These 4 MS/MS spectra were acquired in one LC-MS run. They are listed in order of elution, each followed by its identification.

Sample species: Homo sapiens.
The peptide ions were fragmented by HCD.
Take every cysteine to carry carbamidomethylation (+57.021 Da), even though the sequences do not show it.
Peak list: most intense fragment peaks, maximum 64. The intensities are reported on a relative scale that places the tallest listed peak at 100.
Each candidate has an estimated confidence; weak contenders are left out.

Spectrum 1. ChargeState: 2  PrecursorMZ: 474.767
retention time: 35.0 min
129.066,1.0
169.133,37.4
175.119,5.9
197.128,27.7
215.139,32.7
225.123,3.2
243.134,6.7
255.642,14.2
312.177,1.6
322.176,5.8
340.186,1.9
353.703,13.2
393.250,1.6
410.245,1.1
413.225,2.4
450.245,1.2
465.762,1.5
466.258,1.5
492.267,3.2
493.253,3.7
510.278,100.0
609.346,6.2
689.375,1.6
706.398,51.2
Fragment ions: 175.119 y1; 312.177 y2; 413.225 y3; 510.278 y4; 255.642 y4 2+; 609.346 y5; 706.398 y6; 353.703 y6 2+; 410.245 y7 2+; 243.134 b2; 340.186 b3; 492.267 y4-H2O; 493.253 y4-NH3; 689.375 y6-NH3; 225.123 b2-H2O; 322.176 b3-H2O; 215.139 a2; 465.762 prec-H2O 2+; 466.258 prec-NH3 2+; 169.133 PV-CO internal; 197.128 PV internal
Peptide: ELPVPTHR, very high, 99%

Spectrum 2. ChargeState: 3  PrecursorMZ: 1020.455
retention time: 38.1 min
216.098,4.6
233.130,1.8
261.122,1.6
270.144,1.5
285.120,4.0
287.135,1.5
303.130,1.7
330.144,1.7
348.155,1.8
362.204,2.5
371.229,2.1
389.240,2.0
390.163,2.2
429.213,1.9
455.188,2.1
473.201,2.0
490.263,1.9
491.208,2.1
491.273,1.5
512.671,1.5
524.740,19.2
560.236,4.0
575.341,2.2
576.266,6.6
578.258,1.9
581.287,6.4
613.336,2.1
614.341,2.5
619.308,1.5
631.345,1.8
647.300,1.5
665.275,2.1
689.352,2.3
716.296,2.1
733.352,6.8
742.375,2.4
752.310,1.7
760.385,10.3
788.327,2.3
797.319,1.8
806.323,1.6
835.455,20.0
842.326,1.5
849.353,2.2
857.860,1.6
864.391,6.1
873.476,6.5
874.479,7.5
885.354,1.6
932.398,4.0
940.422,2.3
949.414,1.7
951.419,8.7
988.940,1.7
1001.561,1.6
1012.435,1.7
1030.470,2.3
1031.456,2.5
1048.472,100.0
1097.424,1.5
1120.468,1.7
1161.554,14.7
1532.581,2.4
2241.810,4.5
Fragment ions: 362.204 y3; 490.263 y4; 619.308 y5; 733.352 y6; 864.391 y7; 951.419 y8; 1048.472 y9; 524.740 y9 2+; 1161.554 y10; 581.287 y10 2+; 303.130 b3; 390.163 b4; 491.208 b5; 665.275 b7; 752.310 b8; 1030.470 y9-H2O; 1031.456 y9-NH3; 285.120 b3-H2O; 473.201 b5-H2O; 560.236 b6-H2O; 216.098 SQ internal; 287.135 SAQ internal
Peptide: SSQSTSSSSQENNSAQSSLLPSMNEQSQK with an M+1 precursor, high, 85%

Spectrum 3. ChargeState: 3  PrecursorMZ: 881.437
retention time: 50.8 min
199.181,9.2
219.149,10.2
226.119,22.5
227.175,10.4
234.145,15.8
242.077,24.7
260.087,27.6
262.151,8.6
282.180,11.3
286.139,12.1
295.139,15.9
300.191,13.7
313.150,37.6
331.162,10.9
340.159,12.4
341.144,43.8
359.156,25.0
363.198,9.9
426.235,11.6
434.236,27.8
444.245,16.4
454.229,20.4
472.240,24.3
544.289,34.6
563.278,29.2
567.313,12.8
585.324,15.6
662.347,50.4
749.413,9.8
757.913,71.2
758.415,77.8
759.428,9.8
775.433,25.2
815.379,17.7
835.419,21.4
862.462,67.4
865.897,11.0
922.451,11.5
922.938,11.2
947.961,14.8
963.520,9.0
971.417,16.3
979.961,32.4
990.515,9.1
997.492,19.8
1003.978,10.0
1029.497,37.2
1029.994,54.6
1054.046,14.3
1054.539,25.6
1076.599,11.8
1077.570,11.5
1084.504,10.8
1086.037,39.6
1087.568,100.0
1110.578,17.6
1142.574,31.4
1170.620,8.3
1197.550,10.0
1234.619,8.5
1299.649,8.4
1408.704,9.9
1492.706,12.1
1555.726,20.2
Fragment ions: 262.151 y2; 363.198 y3; 434.236 y4; 563.278 y5; 662.347 y6; 775.433 y7; 862.462 y8; 990.515 y9; 1087.568 y10; 544.289 y10 2+; 1234.619 y11; 1492.706 y13; 815.379 y14 2+; 865.897 y15 2+; 922.451 y16 2+; 979.961 y17 2+; 1029.497 y18 2+; 1086.037 y19 2+; 1142.574 y20 2+; 260.087 b3; 359.156 b4; 472.240 b5; 585.324 b6; 1408.704 b13; 1555.726 b14; 1299.649 y12-CH4SO; 947.961 y17-CH4SO 2+; 997.492 y18-CH4SO 2+; 1110.578 y20-CH4SO 2+; 242.077 b3-H2O; 341.144 b4-H2O; 454.229 b5-H2O; 567.313 b6-H2O; 331.162 a4; 444.245 a5; 199.181 LL-CO internal; 226.119 PQ internal; 227.175 LL internal; 282.180 SVL-H2O internal; 295.139 PQS-H2O internal; 300.191 SVL internal; 313.150 PQS internal; 426.235 PQSI internal; 1029.994 y18 2+ iso1
Peptide: GDSVLLVDLTHEEM(+15.99)PQSIVEATSR, very high, 99%

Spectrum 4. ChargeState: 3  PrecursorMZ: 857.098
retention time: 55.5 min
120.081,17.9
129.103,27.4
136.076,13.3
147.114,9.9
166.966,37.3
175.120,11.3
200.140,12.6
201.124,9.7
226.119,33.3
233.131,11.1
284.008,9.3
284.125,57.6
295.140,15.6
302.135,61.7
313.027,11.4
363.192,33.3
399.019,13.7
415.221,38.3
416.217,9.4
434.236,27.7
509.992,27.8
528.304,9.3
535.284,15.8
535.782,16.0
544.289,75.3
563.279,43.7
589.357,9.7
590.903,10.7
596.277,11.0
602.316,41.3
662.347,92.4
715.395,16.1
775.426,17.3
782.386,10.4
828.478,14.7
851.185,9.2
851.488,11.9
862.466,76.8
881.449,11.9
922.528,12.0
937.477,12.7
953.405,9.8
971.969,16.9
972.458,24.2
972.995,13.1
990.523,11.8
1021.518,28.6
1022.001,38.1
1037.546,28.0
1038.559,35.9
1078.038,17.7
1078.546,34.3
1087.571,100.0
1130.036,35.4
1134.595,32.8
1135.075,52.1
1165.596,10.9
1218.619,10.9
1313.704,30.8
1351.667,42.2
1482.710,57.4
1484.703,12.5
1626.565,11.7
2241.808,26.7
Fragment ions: 175.120 y1; 363.192 y3; 434.236 y4; 563.279 y5; 662.347 y6; 775.426 y7; 862.466 y8; 990.523 y9; 1087.571 y10; 544.289 y10 2+; 1218.619 y11; 971.969 y17 2+; 1078.038 y19 2+; 1134.595 y20 2+; 302.135 b3; 415.221 b4; 528.304 b5; 1351.667 b12; 1482.710 b13; 535.284 y10-H2O 2+; 535.782 y10-NH3 2+; 284.125 b3-H2O; 201.124 SI internal; 226.119 PQ internal; 1078.546 y19 2+ iso1
Peptide: DSVLLVDLTHEEMPQSIVEATSR, very high, 99%